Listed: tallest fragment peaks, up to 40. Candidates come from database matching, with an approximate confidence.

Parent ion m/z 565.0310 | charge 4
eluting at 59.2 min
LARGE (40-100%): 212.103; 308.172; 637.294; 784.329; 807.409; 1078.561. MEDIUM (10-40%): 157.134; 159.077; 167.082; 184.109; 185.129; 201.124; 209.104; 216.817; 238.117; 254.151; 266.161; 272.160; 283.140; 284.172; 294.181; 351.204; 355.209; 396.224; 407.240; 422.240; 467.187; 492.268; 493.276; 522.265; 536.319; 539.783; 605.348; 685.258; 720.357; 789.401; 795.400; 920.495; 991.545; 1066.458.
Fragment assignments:
* 284.172 = y2 +HK
* 355.209 = y3 +A
* 492.268 = y4 +H
* 605.348 = y5 +L
* 807.409 = y7 +SD
* 920.495 = y8 +L
* 991.545 = y9 +A
* 1078.561 = y10 +S
* 539.783 = y10^2+
* 308.172 = b3 +VAH
* 407.240 = b4 +V
* 522.265 = b5 +D
* 637.294 = b6 +D
* 784.329 = b7 +M[Oxidation]
* 1066.458 = b10 +PNA
* 266.161 = y2-H2O
* 789.401 = y7-H2O
* 157.134 = int(AL-CO)
* 159.077 = int(SA)
* 184.109 = int(PN-CO)
* 185.129 = int(AL)
* 201.124 = int(LS)
* 209.104 = int(AH)
* 212.103 = int(PN)
* 254.151 = int(ALS-H2O)
* 272.160 = int(ALS)
* 283.140 = int(PNA)
* 396.224 = int(PNAL)
* 467.187 = int(HVDD)
Possible sequences:
1. VAHVDDM[Oxidation]PNALSALSDLHAHK [99%]
Formula: C96H153N29O32S
Calculated monoisotopic mass: 2256.0957 Da
Bonds covered: 14 of 20
Protein: Hemoglobin subunit alpha (HBA1, P69905)
Position in protein: 71-91
Taxon: Homo sapiens
Precursor neutral mass: 2256.095 Da

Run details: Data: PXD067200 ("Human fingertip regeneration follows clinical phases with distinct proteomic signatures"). Material from Homo sapiens was analysed. Peptides were produced with trypsin as the protease. Which instrument? Q Exactive HF.